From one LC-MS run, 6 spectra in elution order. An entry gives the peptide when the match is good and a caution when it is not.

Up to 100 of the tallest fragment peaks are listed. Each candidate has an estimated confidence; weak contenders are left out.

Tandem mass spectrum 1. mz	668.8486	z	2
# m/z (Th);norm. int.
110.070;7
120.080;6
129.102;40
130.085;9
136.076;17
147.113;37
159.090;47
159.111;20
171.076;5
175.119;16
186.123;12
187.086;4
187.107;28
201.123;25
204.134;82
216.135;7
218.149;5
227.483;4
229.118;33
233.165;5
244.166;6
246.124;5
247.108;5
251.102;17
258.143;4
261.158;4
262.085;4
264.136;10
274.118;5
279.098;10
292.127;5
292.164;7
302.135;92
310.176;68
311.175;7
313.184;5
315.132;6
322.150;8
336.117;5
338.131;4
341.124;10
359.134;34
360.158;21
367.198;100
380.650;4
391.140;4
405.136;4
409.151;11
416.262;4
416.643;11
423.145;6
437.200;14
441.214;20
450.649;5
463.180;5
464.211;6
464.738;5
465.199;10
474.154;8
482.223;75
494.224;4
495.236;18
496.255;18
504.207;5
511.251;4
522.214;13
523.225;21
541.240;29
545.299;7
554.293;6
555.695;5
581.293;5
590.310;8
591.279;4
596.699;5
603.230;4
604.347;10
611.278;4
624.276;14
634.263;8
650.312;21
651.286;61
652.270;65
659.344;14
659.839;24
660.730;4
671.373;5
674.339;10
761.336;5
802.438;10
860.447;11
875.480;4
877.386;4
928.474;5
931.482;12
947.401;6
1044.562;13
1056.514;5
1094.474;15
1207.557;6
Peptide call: QYLEKEELQR via the M+1 peak
Estimated confidence: 85%
Close rivals: anything else (confidence 15%)
Bond coverage: 7 of 9 | Observed mass: 1335.683 Da (M+1 peak)
Annotation:
| m/z | ion |
|---|---|
| 136.076 | imm Y |
| 175.119 | y1 |
| 264.136 | a2 |
| 274.118 | b2-H2O |
| 292.127 | b2 |
| 416.262 | y3 |
| 545.299 | y4 |
| 581.293 | b9^2 |
| 659.344 | prec-H2O^2 |
| 659.839 | prec-NH3^2 |
| 674.339 | y5 |
| 802.438 | y6 |
| 931.482 | y7 |
| 1044.562 | y8 |

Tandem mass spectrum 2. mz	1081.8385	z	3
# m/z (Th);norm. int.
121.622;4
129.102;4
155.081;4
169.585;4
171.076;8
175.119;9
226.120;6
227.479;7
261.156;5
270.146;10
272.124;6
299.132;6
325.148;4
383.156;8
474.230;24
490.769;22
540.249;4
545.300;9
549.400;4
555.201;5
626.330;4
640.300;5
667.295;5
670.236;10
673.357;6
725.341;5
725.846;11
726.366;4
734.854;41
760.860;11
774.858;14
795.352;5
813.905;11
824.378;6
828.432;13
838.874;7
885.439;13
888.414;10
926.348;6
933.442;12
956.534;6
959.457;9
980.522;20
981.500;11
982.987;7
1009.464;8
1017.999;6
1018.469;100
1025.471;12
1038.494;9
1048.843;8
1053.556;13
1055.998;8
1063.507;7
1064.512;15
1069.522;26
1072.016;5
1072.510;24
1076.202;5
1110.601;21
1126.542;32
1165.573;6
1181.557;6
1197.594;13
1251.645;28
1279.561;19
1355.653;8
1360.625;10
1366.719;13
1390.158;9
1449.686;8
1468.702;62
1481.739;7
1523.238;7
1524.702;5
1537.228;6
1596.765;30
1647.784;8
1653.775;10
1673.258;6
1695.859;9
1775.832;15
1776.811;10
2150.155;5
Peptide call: GP(ox)SGPP(ox)GPDGNKGEP(ox)GVVGAP(ox)GTAGPSGPSGLP(ox)GER
Estimated confidence: 15%
Close rivals: GPSGP(ox)P(ox)GPDGNKGEP(ox)GVVGAP(ox)GTAGPSGPSGLP(ox)GER (confidence 10%); GPSGPP(ox)GP(ox)DGNKGEP(ox)GVVGAP(ox)GTAGPSGPSGLP(ox)GER (confidence 10%); anything else (confidence 65%)
The doubt is over which residue is modified.
Observed mass: 3242.494 Da
Annotation, assuming the first:
| m/z | ion |
|---|---|
| 171.076 | b2 |
| 175.119 | y1 |
| 226.120 | internal-AGP |
| 270.146 | internal-P(ox)GV |
| 272.124 | internal-P(ox)GT |
| 299.132 | internal-GAP(ox)G |
| 325.148 | internal-GPP(ox)G |
| 383.156 | internal-P(ox)GPD |
| 474.230 | y4 |
| 626.330 | y6-H2O |
| 725.846 | y16-H2O^2 |
| 734.854 | y16^2 |
| 774.858 | b17^2 |
| 824.378 | b18^2 |
| 828.432 | y8 |
| 885.439 | y9 |
| 888.414 | b20^2 |
| 982.987 | y22^2 |
| 1038.494 | y23-H2O^2 |
| 1069.522 | y11 |
| 1126.542 | y12 |
| 1197.594 | y13 |
| 1279.561 | b14 |
| 1355.653 | y15 |
| 1468.702 | y16 |
| 1537.228 | y34^2 |
| 1596.765 | y18 |
| 1647.784 | b18 |
| 1695.859 | y19 |
| 1775.832 | b20 |

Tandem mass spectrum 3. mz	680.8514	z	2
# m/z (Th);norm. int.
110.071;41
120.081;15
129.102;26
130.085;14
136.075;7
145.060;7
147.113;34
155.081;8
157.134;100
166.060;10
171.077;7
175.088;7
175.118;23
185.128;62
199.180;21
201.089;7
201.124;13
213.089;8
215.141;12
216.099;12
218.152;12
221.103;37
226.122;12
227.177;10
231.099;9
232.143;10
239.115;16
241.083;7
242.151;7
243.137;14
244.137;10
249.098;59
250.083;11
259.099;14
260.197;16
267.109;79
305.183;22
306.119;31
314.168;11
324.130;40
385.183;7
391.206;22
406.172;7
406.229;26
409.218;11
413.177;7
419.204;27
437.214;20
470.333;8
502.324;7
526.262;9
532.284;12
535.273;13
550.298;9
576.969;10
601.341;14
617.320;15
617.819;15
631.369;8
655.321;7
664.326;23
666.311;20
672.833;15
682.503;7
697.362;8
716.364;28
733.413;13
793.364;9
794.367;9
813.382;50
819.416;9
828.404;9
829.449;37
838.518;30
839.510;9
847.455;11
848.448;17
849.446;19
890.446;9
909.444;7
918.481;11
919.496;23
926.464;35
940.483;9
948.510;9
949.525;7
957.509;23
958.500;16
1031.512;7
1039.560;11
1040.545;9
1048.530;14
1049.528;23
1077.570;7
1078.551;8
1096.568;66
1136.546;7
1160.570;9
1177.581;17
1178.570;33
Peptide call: ALEEAN(deam)TELELK
Estimated confidence: 75%
Close rivals: ALEEANTELELK via the M+1 peak (confidence 5%); anything else (confidence 20%)
Deamidation and a 13C precursor both add about 1 Da.
Observed mass: 1359.688 Da
Annotation, assuming the first:
| m/z | ion |
|---|---|
| 129.102 | y1-H2O |
| 130.085 | y1-NH3 |
| 147.113 | y1 |
| 157.134 | a2 |
| 185.128 | b2 |
| 260.197 | y2 |
| 314.168 | b3 |
| 502.324 | y4 |
| 631.369 | y5 |
| 918.481 | y8 |

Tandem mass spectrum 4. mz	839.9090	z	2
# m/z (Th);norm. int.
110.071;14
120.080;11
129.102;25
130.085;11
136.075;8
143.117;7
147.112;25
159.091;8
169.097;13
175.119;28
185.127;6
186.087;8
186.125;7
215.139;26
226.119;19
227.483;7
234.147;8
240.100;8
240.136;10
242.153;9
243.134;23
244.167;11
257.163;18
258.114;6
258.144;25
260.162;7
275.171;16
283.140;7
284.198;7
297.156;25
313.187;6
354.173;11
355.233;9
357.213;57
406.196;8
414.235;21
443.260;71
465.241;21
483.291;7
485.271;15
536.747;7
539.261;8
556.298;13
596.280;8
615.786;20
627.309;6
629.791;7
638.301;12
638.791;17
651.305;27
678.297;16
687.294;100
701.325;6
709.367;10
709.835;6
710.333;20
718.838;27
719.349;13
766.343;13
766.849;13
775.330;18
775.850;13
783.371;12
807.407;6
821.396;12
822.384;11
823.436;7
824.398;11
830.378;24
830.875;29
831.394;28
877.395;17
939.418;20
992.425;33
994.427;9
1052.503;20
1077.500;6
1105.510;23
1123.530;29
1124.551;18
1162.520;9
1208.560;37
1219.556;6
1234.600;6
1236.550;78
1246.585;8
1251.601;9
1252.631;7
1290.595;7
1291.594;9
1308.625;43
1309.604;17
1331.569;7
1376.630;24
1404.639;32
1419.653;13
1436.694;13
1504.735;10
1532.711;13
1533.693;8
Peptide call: LEQGQAIDDLMPAQK with a sodium ion in place of a proton (+21.982 Da); the site is not settled
Estimated confidence: 90%
Observed mass: 1677.803 Da
Annotation:
| m/z | ion |
|---|---|
| 129.102 | y1-H2O |
| 130.085 | y1-NH3 |
| 147.112 | y1 |
| 215.139 | a2 |
| 243.134 | b2 |
| 258.144 | y2-NH3 |
| 275.171 | y2 |
| 297.156 | internal-PAQ |
| 313.187 | internal-QAI |
| 443.260 | y4 |
| 627.309 | b6 |
| 709.835 | y13-H2O^2 |
| 710.333 | y13-NH3^2 |
| 718.838 | y13^2 |
| 783.371 | y14^2 |
| 824.398 | y7 |
| 831.394 | prec-NH3^2 |
| 939.418 | y8 |
| 992.425 | b9 |
| 1052.503 | y9 |
| 1105.510 | b10 |
| 1123.530 | y10 |
| 1208.560 | a11 |
| 1236.550 | b11 |
| 1251.601 | y11 |
| 1291.594 | y12-NH3 |
| 1308.625 | y12 |
| 1404.639 | b13 |
| 1419.653 | y13-NH3 |
| 1532.711 | b14 |

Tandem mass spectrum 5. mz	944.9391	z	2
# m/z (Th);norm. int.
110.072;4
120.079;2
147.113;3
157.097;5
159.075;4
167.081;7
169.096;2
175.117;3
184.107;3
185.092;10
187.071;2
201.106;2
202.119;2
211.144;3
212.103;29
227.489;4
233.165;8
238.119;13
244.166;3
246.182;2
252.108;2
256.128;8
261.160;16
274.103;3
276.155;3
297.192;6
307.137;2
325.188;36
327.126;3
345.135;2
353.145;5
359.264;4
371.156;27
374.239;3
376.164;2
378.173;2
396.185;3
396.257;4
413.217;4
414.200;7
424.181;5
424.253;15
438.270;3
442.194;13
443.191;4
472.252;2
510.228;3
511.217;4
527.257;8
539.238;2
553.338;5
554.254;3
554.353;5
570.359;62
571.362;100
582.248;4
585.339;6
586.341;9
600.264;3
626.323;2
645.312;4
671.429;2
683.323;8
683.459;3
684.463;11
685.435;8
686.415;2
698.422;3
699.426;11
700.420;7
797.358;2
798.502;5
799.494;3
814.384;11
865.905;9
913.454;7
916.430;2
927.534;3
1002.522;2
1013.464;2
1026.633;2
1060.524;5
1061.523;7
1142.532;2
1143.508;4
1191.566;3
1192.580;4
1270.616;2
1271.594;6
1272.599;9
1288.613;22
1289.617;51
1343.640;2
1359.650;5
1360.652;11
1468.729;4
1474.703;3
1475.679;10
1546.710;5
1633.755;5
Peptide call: EANVDAVDIM(ox)GC(cam)TALHR via the M+1 peak
Estimated confidence: 30%
Close rivals: anything else (confidence 70%)
Observed mass: 1887.864 Da (M+1 peak)
Annotation:
| m/z | ion |
|---|---|
| 110.072 | imm H |
| 175.117 | y1 |
| 396.185 | b4-H2O |
| 414.200 | b4 |
| 511.217 | b5-H2O |
| 582.248 | b6-H2O |
| 600.264 | b6 |
| 797.358 | y7-NH3 |
| 814.384 | y7 |
| 1270.616 | y11-H2O |
| 1271.594 | y11-NH3 |
| 1272.599 | y11-NH3 13C |
| 1288.613 | y11 |
| 1289.617 | y11 13C |
| 1359.650 | y12 |
| 1360.652 | y12 13C |
| 1474.703 | y13 |

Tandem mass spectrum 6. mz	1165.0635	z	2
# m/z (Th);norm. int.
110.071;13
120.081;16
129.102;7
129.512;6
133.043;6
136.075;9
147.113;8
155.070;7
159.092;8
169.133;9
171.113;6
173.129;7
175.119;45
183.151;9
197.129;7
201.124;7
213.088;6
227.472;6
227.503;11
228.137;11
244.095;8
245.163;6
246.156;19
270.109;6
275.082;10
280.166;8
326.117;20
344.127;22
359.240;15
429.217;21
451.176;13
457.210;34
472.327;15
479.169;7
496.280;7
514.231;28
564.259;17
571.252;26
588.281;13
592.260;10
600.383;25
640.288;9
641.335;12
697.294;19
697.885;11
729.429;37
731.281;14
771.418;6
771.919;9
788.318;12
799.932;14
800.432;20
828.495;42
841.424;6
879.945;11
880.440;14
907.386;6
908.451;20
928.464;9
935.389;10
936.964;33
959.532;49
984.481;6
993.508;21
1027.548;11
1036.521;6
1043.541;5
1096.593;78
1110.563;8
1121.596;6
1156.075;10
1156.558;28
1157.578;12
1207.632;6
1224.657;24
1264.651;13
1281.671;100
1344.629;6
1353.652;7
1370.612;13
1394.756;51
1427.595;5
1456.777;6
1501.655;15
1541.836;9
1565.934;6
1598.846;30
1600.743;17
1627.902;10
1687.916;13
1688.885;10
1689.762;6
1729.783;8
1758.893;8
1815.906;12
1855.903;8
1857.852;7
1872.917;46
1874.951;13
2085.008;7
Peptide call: C(pyrocam)TVIGGC(cam)GFLGQHMVEQLLAR
Estimated confidence: 70%
Close rivals: anything else (confidence 30%)
Observed mass: 2328.112 Da
Annotation:
| m/z | ion |
|---|---|
| 110.071 | imm H |
| 120.081 | imm F |
| 133.043 | imm C(cam) |
| 171.113 | internal-IG |
| 173.129 | internal-TV-CO |
| 175.119 | y1 |
| 201.124 | internal-TV |
| 228.137 | internal-IGG |
| 246.156 | y2 |
| 275.082 | internal-GGC(cam) |
| 326.117 | b3-H2O |
| 344.127 | b3 |
| 359.240 | y3 |
| 429.217 | a4 |
| 457.210 | b4 |
| 472.327 | y4 |
| 514.231 | b5 |
| 571.252 | b6 |
| 600.383 | y5 |
| 641.335 | y11^2 |
| 697.885 | y12^2 |
| 729.429 | y6 |
| 731.281 | b7 |
| 771.418 | y13^2 |
| 771.919 | y13^2 13C |
| 788.318 | b8 |
| 799.932 | y14^2 |
| 800.432 | y14^2 13C |
| 828.495 | y7 |
| 879.945 | y15^2 |
| 880.440 | y15^2 13C |
| 907.386 | a9 |
| 908.451 | y16^2 |
| 928.464 | y17-NH3^2 |
| 935.389 | b9 |
| 936.964 | y17^2 |
| 959.532 | y8 |
| 993.508 | y18^2 |
| 1096.593 | y9 |
| 1156.075 | prec-H2O^2 |
| 1156.558 | prec-NH3^2 |
| 1207.632 | y10-NH3 |
| 1224.657 | y10 |
| 1264.651 | y11-NH3 |
| 1281.671 | y11 |
| 1370.612 | b13 |
| 1394.756 | y12 |
| 1501.655 | b14 |
| 1541.836 | y13 |
| 1598.846 | y14 |
| 1729.783 | b16 |
| 1758.893 | y15 |
| 1815.906 | y16 |
| 1855.903 | y17-NH3 |
| 1872.917 | y17 |

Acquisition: The sample was taken from Bos taurus. Recorded for this sample: strain: Holstein; material: rumen epithelium. Proteolytic enzyme: trypsin. The spectra come from Q Exactive HF, and fragmentation was by HCD.